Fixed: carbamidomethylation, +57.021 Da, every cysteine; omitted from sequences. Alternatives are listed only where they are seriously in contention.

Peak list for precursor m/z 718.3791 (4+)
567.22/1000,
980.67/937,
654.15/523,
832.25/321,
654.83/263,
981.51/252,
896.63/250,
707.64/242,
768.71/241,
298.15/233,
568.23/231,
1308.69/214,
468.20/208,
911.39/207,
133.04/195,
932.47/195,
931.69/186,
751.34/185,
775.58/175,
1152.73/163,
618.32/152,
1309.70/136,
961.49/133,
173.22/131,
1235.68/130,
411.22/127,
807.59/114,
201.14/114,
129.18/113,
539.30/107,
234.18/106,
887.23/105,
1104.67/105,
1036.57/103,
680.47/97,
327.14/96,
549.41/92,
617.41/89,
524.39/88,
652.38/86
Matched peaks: 234.18 -> y2; 618.32 -> y6; 961.49 -> y9; 1308.69 -> y12; 654.83 -> y12++; 775.58 -> y14++; 832.25 -> y15++; 896.63 -> y16++; 932.47 -> y17++; 980.67 -> y18++; 654.15 -> y18+++; 707.64 -> y19+++; 1152.73 -> y21++; 298.15 -> b2; 468.20 -> b4; 567.22 -> b5; 751.34 -> b7; 911.39 -> b8; 887.23 -> b16++; 680.47 -> b18+++; 568.23 -> b5 iso1; 1309.70 -> y12 iso1
Proposed peptides:
- HCVAVPSCPAELLKPIHEITAEAISK [0.99]
Calculated mass: 2869.4830 Da; Error: +1.5 ppm; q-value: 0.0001; From protein: Vitellogenin 7 precursor (vtg7, A3KMS4); Species: Danio rerio; Precursor neutral mass: 2869.487 Da

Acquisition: The sample derives from Danio rerio. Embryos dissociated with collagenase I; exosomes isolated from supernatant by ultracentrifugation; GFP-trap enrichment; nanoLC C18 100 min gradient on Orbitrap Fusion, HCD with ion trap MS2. Sample conditions: material: extracellular vesicles. The peptides come from proteins digested with trypsin. MS/MS on LTQ Orbitrap, fragmentation by HCD. Low-resolution MS/MS; allow 0.5 m/z on fragment masses.